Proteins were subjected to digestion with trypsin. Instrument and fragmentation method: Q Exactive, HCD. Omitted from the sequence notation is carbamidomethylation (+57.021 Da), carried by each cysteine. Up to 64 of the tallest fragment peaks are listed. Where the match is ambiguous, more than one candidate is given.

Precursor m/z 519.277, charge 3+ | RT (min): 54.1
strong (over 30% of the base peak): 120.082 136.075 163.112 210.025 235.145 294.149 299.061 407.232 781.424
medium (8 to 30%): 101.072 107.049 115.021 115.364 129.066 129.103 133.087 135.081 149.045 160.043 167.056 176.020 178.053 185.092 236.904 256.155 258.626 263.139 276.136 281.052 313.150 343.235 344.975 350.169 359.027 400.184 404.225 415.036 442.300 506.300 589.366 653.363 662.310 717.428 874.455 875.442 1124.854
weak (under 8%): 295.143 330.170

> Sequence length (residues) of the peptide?
14 residues long.

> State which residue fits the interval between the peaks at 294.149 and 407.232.
Here the gap is 113.083, a match for leucine or isoleucine (L/I) with its residue mass of 113.084.

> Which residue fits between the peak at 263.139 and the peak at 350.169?
Here the gap is 87.030, a match for serine (S) with its residue mass of 87.032.

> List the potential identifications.
VYSPSQIGAFVLM(ox)K 99%

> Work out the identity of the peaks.
101.072 imm. Q | 120.082 imm. F | 129.103 y1-H2O | 136.075 imm. Y | 235.145 a2 | 263.139 b2 | 276.136 y2-H2O | 294.149 y2 | 313.150 PSQ internal | 343.235 y3-CH4SO | 350.169 b3 | 400.184 SPSQ internal | 407.232 y3 | 442.300 y4-CH4SO | 506.300 y4 | 589.366 y5-CH4SO | 653.363 y5 | 662.310 b6 | 717.428 y7-CH4SO | 781.424 y7